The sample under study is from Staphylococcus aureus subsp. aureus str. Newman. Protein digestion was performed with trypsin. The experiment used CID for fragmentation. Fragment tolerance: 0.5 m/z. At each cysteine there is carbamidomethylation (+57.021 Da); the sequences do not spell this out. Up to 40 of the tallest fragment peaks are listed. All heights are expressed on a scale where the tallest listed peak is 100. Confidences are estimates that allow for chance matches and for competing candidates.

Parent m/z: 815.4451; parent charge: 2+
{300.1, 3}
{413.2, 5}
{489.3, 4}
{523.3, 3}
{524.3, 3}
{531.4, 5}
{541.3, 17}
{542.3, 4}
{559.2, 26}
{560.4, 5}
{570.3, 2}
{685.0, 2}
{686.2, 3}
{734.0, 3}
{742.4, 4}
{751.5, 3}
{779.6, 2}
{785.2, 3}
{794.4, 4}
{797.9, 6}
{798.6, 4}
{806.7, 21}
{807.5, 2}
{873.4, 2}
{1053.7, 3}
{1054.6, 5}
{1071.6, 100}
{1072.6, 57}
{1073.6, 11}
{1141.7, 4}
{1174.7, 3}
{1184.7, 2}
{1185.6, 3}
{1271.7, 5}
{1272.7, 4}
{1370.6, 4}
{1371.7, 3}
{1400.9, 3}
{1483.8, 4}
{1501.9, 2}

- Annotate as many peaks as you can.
  489.3 [y4] | 873.4 [y8] | 1071.6 [y10] | 1184.7 [y11] | 1271.7 [y12] | 1501.9 [y14] | 751.5 [y14 2+] | 559.2 [b5] | 1141.7 [b11] | 1370.6 [b13] | 570.3 [y5-H2O] | 1053.7 [y10-H2O] | 1054.6 [y10-NH3] | 541.3 [b5-H2O] | 531.4 [a5] | 806.7 [parent-H2O 2+] | 560.4 [b5 13C] | 1072.6 [y10 13C] | 1272.7 [y12 13C] | 1371.7 [b13 13C]

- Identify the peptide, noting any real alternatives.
  KTESIPTGNNVTQLK (confidence 0.99)